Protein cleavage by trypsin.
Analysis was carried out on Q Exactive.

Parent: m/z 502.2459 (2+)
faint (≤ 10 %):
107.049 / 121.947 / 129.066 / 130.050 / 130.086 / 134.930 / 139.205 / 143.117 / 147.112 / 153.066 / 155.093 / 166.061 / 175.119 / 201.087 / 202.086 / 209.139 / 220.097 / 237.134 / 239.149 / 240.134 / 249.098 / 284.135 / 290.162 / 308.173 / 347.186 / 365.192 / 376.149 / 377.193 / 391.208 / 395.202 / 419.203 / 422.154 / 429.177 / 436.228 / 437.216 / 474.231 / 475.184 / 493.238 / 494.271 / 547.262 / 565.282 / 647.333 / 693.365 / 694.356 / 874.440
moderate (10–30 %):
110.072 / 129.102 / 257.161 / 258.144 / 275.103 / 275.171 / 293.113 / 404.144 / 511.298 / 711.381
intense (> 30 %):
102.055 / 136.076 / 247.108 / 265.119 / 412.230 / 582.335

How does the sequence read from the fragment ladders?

Given a precursor m/z of 502.2459 and a charge of 2+, the neutral mass equals 1002.477 Da.

The y-ion series, read from the C-terminus, with a start of 19.018 (water plus a proton):
y1 147.112: +128.094 = K
y2 275.171: +128.059 = Q
y3 412.230: +137.059 = H
y4 511.298: +99.068 = V
y5 582.335: +71.037 = A
y6 711.381: +129.046 = E
y7 874.440: +163.059 = Y
Between the last y ion and the whole peptide (MH+): 129.04 = E

Reading the b ions from the N-terminus, with a proton (1.007) as the start:
b2 293.113: +292.106 = possibly E + Y (order not shown)
b3 422.154: +129.041 = E

The peptide in the match is EYEAVHQK, at 1002.477 Da by calculation.

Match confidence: 0.99
Peak assignments:
147.112,y1
275.171,y2
412.230,y3
511.298,y4
582.335,y5
711.381,y6
874.440,y7
293.113,b2
422.154,b3
129.102,y1-H2O
130.086,y1-NH3
257.161,y2-H2O
258.144,y2-NH3
395.202,y3-NH3
494.271,y4-NH3
693.365,y6-H2O
694.356,y6-NH3
347.186,y6-H2O(2+)
275.103,b2-H2O
404.144,b3-H2O
475.184,b4-H2O
102.055,a1
265.119,a2
493.238,precursor-H2O(2+)
201.087,internal EA
209.139,internal VH-CO
237.134,internal VH
308.173,internal AVH
365.192,internal VHQ
436.228,internal AVHQ
437.216,internal EAVH
110.072,immonium H
136.076,immonium Y